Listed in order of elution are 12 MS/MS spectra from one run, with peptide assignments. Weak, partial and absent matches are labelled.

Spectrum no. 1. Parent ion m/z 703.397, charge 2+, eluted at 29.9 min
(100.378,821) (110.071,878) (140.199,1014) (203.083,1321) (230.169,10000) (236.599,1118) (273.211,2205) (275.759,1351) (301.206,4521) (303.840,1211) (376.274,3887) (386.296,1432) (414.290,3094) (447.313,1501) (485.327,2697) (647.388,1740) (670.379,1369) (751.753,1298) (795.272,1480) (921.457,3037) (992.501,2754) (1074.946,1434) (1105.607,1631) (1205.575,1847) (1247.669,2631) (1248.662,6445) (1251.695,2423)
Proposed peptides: {"[TMT6plex]-ALANC[Carbamidomethyl]Q[Deamidated]AAK[TMT6plex]": "80%", "[TMT6plex]-ALAN[Deamidated]C[Carbamidomethyl]QAAK[TMT6plex]": "15%"}
The peaks do not settle the modification site.
Peak labels for the leading candidate: 230.169: cleaved tag | 273.211: a1 | 301.206: b1 | 376.274: y1 | 386.296: a2 | 414.290: b2 | 447.313: y2 | 485.327: b3 | 647.388: y4 | 921.457: y6 | 992.501: y7

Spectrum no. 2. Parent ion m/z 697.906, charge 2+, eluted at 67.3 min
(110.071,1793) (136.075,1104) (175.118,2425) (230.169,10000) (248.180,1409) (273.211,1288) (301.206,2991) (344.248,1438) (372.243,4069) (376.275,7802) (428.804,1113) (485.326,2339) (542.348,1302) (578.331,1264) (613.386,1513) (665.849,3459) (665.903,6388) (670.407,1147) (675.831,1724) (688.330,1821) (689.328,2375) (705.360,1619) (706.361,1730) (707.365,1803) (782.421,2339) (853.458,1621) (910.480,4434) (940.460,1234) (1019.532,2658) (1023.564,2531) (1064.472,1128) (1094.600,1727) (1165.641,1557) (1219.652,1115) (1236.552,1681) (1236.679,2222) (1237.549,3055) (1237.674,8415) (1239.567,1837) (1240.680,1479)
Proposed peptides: {"[TMT6plex]-AALGAGFSDK[TMT6plex]": "99%"}
Peak labels: 230.169: cleaved tag | 273.211: a1 | 301.206: b1 | 344.248: a2 | 372.243: b2 | 376.275: y1 | 485.326: b3 | 542.348: b4 | 578.331: y3 | 613.386: b5 | 670.407: b6 | 782.421: y5 | 853.458: y6 | 910.480: y7 | 1019.532: b9 | 1023.564: y8 | 1094.600: y9

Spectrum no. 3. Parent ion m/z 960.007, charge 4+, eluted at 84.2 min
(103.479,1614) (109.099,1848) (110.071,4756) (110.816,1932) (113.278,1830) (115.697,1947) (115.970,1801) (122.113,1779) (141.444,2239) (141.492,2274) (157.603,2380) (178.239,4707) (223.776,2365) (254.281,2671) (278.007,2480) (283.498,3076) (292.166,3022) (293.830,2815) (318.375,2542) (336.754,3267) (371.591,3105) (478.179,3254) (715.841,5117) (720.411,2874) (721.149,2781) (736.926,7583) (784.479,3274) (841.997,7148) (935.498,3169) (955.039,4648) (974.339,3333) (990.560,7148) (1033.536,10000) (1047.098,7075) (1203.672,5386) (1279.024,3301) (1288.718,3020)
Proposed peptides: {"[TMT6plex]-SQTVLENNK[TMT6plex]PLPEALQGQHMEPSEEQSK[TMT6plex] at M+1": "90%"}
Peak labels: 110.071: immonium H | 715.841: y10(2+) | 720.411: y4 | 736.926: b9(2+) | 841.997: b11(2+) | 955.039: b13(2+) | 990.560: b14(2+) | 1033.536: y7 | 1047.098: b15(2+) | 1203.672: b18(2+)

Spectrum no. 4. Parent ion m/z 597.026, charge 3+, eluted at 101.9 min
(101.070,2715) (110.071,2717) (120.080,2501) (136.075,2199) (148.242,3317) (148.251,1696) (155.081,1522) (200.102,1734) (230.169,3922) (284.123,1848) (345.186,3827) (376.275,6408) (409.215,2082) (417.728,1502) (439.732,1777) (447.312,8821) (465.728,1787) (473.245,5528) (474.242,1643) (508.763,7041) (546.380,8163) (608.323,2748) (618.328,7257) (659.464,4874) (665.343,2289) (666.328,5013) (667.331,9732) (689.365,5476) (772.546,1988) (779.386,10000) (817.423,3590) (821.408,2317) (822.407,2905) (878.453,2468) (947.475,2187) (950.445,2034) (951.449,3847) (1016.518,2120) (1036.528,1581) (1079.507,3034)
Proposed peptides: {"[TMT6plex]-DTTAAQQALLVAK[TMT6plex] at M+1": "99%"}
Peak labels: 101.070: immonium Q | 230.169: cleaved tag | 376.275: y1 | 447.312: y2 | 546.380: y3 | 618.328: b4 | 659.464: y4 | 689.365: b5 | 772.546: y5 | 817.423: b6 | 1016.518: b8

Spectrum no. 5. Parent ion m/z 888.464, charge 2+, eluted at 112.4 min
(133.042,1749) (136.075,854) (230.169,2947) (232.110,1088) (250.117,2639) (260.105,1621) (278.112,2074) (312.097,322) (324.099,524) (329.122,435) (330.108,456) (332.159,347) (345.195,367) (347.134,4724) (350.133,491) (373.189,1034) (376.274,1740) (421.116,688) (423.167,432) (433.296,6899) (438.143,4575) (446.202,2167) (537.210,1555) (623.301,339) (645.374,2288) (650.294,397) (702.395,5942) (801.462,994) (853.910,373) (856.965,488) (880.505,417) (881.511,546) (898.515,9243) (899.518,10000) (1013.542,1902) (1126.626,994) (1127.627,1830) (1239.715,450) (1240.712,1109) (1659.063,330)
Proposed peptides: {"NYC[Carbamidomethyl]VILDPVGPDGK[TMT6plex]": "99%"}
Peak labels: 133.042: immonium C(cam) | 136.075: immonium Y | 230.169: cleaved tag | 250.117: a2 | 260.105: b2-H2O | 278.112: b2 | 324.099: int. YC[Carbamidomethyl] | 373.189: int. C[Carbamidomethyl]VI | 376.274: y1 | 421.116: b3-NH3 | 423.167: int. YC[Carbamidomethyl]V | 433.296: y2 | 438.143: b3 | 537.210: b4 | 645.374: y4 | 650.294: b5 | 702.395: y5 | 801.462: y6 | 880.505: y7-H2O | 898.515: y7 | 899.518: y7 M+1 | 1013.542: y8 | 1126.626: y9 | 1239.715: y10

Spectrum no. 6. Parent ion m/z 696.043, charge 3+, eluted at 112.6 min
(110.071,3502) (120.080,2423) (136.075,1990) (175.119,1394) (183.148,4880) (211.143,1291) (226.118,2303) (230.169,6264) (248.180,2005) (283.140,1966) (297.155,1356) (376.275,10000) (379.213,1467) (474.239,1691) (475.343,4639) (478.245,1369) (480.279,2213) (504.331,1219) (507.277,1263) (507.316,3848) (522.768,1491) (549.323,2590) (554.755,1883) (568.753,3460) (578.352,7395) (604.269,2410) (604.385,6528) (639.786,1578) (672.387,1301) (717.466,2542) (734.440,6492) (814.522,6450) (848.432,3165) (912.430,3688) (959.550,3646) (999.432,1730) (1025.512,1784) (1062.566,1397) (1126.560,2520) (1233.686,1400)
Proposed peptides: {"[TMT6plex]-GVYM[Oxidation]TDITPQGVAMK[TMT6plex] at M+1": "99%"}
Peak labels: 136.075: immonium Y | 230.169: cleaved tag | 283.140: int. PQG | 376.275: y1 | 480.279: y7(2+) | 507.316: y2 | 549.323: b3 | 578.352: y3 | 734.440: y5 | 848.432: b6-CH4SO | 912.430: b6 | 959.550: y7 | 1025.512: b7 | 1062.566: b8-CH4SO | 1126.560: b8

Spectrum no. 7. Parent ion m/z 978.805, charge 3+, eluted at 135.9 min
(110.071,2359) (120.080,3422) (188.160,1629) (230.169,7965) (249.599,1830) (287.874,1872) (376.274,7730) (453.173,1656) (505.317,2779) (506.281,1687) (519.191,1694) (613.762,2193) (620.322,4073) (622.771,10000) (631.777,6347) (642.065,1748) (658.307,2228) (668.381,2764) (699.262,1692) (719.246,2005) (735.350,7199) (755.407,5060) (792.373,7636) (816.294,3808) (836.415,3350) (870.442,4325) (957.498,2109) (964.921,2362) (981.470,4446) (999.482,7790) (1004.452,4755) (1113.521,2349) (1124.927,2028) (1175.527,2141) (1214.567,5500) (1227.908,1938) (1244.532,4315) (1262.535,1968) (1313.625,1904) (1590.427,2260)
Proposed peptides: {"[TMT6plex]-EFNN[Deamidated]GPDGNSVFLVTNEDSYEK[TMT6plex]": "99%"}
Peak labels: 120.080: immonium F | 230.169: cleaved tag | 376.274: y1 | 505.317: y2 | 506.281: b2 | 620.322: b3 | 668.381: y3 | 735.350: b4 | 755.407: y4 | 792.373: b5 | 870.442: y5 | 981.470: y6-H2O | 999.482: y6 | 1004.452: b7 | 1113.521: y7 | 1175.527: b9 | 1214.567: y8 | 1244.532: b10-H2O | 1262.535: b10 | 1313.625: y9

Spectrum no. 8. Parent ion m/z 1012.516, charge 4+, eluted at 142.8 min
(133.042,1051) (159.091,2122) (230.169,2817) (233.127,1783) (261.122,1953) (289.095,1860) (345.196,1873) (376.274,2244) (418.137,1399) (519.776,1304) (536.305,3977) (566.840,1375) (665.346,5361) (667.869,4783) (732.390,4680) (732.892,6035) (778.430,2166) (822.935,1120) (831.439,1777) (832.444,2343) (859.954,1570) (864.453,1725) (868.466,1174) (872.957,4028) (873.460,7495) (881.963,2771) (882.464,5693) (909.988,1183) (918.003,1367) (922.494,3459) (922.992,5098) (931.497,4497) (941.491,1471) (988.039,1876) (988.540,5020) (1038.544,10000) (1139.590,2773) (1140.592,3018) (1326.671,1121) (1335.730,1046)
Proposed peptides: {"[TMT6plex]-DSRTYSVGVC[Carbamidomethyl]TAAAGPEQGGC[Carbamidomethyl]K[TMT6plex]DGGVC[Carbamidomethyl]LLSGTK[TMT6plex] at M+1": "50%"}
Peak labels: 133.042: immonium C(cam) | 230.169: cleaved tag | 345.196: b1 | 376.274: y1 | 519.776: b7(2+) | 864.453: y22(3+) | 918.003: y13-H2O(2+) | 1038.544: b7 | 1335.730: y11

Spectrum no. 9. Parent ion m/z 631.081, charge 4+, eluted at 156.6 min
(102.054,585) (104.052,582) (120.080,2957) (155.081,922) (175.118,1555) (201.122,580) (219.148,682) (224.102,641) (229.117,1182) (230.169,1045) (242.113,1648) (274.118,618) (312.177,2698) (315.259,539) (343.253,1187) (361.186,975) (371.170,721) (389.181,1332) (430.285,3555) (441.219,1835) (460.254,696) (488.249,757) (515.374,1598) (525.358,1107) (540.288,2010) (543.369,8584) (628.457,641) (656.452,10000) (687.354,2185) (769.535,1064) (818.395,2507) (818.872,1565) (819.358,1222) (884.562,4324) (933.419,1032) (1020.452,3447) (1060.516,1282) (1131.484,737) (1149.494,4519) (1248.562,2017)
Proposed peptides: {"[TMT6plex]-ISLLLDPGSFVESDMFVEHR at M+1": "99%"}
Peak labels: 102.054: immonium E | 104.052: immonium M | 120.080: immonium F | 155.081: int. PG | 175.118: y1 | 201.122: int. SL | 224.102: int. PGS-H2O | 229.117: int. LD | 230.169: cleaved tag | 242.113: int. PGS | 312.177: y2 | 315.259: a1 | 343.253: b1 | 389.181: int. PGSF | 430.285: b2 | 441.219: y3 | 488.249: int. PGSFV | 515.374: a3 | 525.358: b3-H2O | 540.288: y4 | 543.369: b3 | 628.457: a4 | 656.452: b4 | 687.354: y5 | 769.535: b5 | 818.395: y6 | 818.872: y14(2+) | 884.562: b6 | 933.419: y7 | 1020.452: y8 | 1131.484: y9-H2O | 1149.494: y9 | 1248.562: y10

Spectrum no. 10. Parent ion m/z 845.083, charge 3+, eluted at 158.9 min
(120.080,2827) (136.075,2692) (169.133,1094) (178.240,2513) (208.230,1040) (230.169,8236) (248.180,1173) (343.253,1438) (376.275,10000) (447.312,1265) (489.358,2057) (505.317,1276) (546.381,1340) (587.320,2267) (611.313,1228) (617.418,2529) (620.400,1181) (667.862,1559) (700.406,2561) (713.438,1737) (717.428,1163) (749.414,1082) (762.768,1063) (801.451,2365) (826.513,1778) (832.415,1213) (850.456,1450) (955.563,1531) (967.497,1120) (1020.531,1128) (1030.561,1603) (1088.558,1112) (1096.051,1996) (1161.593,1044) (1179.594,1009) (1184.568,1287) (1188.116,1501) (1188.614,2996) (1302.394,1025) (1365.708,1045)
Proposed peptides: {"[TMT6plex]-IEDLTTQMFN[Deamidated]MEDDMLK[TMT6plex]": "50%", "[TMT6plex]-IEDLTTQMFNMEDDMLK[TMT6plex] at M+1": "40%"}
A deamidated peptide is hard to tell from a heavier isotope of the unmodified one.
Peak labels for the leading candidate: 120.080: immonium F | 230.169: cleaved tag | 343.253: b1 | 376.275: y1 | 489.358: y2 | 587.320: b3 | 620.400: y3 | 700.406: b4 | 801.451: b5 | 850.456: y5 | 1030.561: b7 | 1161.593: b8

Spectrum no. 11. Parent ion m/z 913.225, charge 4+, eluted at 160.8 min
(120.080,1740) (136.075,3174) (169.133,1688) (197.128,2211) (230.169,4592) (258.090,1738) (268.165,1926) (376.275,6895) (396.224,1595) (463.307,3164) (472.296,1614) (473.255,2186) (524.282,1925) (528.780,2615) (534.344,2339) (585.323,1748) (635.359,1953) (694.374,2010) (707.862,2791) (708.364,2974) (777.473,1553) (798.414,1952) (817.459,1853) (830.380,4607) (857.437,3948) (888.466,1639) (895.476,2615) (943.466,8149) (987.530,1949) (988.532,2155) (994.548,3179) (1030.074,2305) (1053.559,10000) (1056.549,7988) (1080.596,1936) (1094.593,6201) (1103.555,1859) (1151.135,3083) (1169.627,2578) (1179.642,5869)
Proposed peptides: {"[TMT6plex]-QN[Deamidated]GGEGGIIINMSSLAGLMPVAQQPVYC[Carbamidomethyl]ASK[TMT6plex]": "85%"}
Peak labels: 136.075: immonium Y | 169.133: int. PV-CO | 197.128: int. PV | 230.169: cleaved tag | 268.165: int. PVA | 376.275: y1 | 396.224: int. PVAQ | 463.307: y2 | 473.255: b2 | 524.282: int. PVAQQ | 534.344: y3 | 694.374: y4 | 830.380: b7 | 857.437: y5 | 943.466: b8 | 1053.559: y7 | 1056.549: b9 | 1169.627: b10

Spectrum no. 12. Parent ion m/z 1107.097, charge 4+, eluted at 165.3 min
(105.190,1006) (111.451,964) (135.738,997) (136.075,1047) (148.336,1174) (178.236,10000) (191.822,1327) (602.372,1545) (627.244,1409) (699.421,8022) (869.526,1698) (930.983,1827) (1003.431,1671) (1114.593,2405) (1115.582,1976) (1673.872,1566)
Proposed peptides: {"[TMT6plex]-AGLTVNDVDIFEINEAFASQAVYC[Carbamidomethyl]VEK[TMT6plex]LGLPPEK[TMT6plex] at M+1": "55%"}
Peak labels: 136.075: immonium Y | 602.372: y3 | 699.421: y4 | 869.526: y6 | 1114.593: b9

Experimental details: Organism(s): Felis catus. The sample: material: kidney cortex. Protein digestion was performed with trypsin. Mass spectrometer used: Orbitrap Fusion Lumos.